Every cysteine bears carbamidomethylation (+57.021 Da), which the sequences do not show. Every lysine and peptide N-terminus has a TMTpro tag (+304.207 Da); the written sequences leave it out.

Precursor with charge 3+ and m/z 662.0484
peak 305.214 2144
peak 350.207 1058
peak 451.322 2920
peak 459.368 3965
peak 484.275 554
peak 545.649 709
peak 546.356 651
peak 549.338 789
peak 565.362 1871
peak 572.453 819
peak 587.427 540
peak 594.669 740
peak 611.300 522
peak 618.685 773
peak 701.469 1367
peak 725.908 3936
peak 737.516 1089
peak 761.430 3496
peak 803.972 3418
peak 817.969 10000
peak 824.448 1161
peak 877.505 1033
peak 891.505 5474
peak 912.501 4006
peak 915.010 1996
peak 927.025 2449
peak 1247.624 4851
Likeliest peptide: KPERSEDALFAL 0.99
Modified residues: only the fixed ones | Chemical formula: C77[13C]14H148N18[15N]4O26 | Calculated mass: 1983.1286 Da | Share of listed intensity explained: 55% | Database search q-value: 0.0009 | Residues the ladder does not order: P2-D7
What each peak is:
ion	m/z
b9(2+)	817.969
b10(2+)	891.505
y11	1247.624
b7(2+)	725.908
b8(2+)	761.430
b11(2+)	927.025
whole tag	305.214
b1	737.516
y3	350.207

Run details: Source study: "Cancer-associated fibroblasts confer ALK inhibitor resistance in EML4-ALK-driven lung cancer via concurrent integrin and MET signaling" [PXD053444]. Organism of origin: Homo sapiens. enzyme=trypsin. The spectra were recorded on Q Exactive.